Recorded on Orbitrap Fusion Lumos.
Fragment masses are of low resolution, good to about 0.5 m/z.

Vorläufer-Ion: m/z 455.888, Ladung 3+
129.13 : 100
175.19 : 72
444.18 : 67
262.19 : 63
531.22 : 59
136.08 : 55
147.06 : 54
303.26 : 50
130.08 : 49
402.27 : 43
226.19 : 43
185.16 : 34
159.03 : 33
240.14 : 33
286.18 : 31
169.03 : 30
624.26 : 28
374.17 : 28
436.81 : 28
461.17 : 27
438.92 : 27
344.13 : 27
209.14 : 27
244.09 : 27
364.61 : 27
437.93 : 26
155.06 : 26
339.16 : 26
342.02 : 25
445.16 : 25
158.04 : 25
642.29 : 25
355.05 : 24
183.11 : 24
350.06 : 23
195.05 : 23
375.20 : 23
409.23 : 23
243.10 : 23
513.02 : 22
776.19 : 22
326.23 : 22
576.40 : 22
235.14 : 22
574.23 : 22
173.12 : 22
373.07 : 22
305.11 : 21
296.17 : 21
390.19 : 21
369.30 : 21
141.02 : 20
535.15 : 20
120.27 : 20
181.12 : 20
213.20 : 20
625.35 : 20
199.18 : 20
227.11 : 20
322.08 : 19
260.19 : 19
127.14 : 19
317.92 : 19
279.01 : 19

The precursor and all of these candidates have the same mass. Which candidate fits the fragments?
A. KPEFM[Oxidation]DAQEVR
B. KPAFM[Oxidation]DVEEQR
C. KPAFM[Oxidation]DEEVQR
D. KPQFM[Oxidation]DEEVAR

The answer is KPAFM[Oxidation]DEEVQR, option C. Matched b and y fragment ions: 4 for A, 6 for B, 8 for C and 3 for D.

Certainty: secure
Peaks accounted for: imm. F = 120.27, y1 = 175.19, b2-NH3 = 209.14, b2 = 226.19, b5^2 = 296.17, y2 = 303.26, y3 = 402.27, b4 = 444.18, b4 M+1 = 445.16, y4 = 531.22